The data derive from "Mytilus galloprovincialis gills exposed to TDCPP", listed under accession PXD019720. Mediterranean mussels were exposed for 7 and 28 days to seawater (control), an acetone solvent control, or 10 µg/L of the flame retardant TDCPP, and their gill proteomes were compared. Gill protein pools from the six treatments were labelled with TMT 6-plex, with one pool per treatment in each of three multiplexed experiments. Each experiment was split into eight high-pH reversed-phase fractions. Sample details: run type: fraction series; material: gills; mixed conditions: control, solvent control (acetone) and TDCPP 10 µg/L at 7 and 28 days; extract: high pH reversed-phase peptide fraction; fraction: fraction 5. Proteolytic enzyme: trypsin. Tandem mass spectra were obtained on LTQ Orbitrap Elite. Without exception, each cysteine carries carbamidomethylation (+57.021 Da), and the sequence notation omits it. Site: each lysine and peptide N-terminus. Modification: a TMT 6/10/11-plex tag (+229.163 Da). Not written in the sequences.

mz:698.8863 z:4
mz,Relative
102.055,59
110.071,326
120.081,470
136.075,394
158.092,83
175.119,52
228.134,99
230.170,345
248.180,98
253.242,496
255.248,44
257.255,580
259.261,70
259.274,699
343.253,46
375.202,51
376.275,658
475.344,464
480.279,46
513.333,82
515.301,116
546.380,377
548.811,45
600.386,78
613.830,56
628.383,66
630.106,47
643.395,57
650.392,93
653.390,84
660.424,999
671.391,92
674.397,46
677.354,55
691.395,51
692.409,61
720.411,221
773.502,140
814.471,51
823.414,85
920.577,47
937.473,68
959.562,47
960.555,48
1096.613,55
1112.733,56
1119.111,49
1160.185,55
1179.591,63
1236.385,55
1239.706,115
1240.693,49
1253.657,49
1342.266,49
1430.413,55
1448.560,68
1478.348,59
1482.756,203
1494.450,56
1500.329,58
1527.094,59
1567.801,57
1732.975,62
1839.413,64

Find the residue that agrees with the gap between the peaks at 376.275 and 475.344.
The peaks are 99.069 apart, matching valine (V) with residue mass 99.068.

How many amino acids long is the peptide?
It contains 18 residues.

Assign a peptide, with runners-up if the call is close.
DKAGEHEQEYLNFINAVK, 0.99

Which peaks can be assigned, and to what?
102.055 imm E, 110.071 imm H, 120.081 imm F, 136.075 imm Y, 228.134 int. LN, 230.170 tag ion, 375.202 int. LNF, 376.275 y1, 475.344 y2, 480.279 b5 2+, 546.380 y3, 548.811 b6 2+, 643.395 y4-NH3, 660.424 y4, 720.411 y10 2+, 823.414 b10 2+, 920.577 y6, 959.562 b5, 1096.613 b6, 1482.756 b9